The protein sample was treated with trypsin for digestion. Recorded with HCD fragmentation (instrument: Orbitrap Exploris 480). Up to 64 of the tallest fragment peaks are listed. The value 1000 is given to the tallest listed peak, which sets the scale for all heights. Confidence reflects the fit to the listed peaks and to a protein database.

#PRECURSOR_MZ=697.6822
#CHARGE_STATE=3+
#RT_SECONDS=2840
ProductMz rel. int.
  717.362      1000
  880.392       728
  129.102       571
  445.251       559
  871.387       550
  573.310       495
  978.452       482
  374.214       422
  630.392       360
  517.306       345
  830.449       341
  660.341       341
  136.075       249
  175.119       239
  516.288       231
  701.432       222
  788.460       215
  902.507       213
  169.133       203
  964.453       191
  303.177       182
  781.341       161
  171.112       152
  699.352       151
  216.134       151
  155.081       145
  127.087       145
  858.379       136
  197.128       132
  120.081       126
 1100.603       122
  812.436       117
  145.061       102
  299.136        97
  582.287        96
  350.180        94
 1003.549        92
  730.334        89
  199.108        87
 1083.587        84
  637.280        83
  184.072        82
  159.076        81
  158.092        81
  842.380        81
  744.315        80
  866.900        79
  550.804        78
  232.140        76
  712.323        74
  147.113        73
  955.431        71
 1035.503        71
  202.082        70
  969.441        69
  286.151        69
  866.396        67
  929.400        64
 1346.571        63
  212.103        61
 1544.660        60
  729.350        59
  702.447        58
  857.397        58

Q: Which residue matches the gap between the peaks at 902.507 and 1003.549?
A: The difference is 101.042, which corresponds to threonine (T), residue mass 101.048.

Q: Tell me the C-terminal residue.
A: It is arginine (R).

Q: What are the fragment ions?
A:
y5 630.392
y4 517.306
y1 175.119
y6 701.432
y7 788.460
y8 902.507
y10 1100.603
y9 1003.549
b8 730.334
y10-NH3 1083.587
b2 159.076
y1-NH3 158.092
y10²⁺ 550.804
b8-H2O 712.323

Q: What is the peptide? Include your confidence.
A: TGSSPNSVSSSPTNSAITQLR
Certainty: probable
Runners-up: -

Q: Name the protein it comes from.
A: Zinc finger E-box-binding homeobox 2 (ZEB2, O60315), residues 350 to 370.

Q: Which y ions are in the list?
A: y1, y4, y5, y6, y7, y8, y9 and y10.

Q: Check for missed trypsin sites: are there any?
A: No site was missed.